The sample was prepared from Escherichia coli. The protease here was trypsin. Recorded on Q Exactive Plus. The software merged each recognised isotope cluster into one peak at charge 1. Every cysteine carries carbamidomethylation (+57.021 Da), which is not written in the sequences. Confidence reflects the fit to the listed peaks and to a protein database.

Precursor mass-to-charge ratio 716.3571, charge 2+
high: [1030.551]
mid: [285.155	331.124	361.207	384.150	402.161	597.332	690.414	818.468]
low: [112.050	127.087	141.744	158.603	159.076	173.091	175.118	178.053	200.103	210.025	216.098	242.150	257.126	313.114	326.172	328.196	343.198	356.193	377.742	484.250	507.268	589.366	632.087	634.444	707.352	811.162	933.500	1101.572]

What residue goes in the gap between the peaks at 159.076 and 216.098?
The separation is 57.022, consistent with glycine (G) at residue mass 57.021.

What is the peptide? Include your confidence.
- TGGDAPDQTTTIVR [0.99]

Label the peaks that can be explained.
175.12 -> y1 | 589.37 -> y5 | 690.41 -> y6 | 818.47 -> y7 | 933.50 -> y8 | 1030.55 -> y9 | 1101.57 -> y10 | 159.08 -> b2 | 216.10 -> b3 | 331.12 -> b4 | 402.16 -> b5 | 507.27 -> y9-NH3²⁺ | 313.11 -> b4-H2O | 384.15 -> b5-H2O | 707.35 -> parent-H2O²⁺

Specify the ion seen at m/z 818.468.
m/z 818.468 is due to y7, that is, the last 7 residues (QTTTIVR), charge 1+.

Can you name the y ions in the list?
y1, y5, y6, y7, y8, y9 and y10.

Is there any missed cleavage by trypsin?
None present.

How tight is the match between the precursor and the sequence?
Using the theoretical m/z of 716.3573, one obtains an error of -0.3 ppm.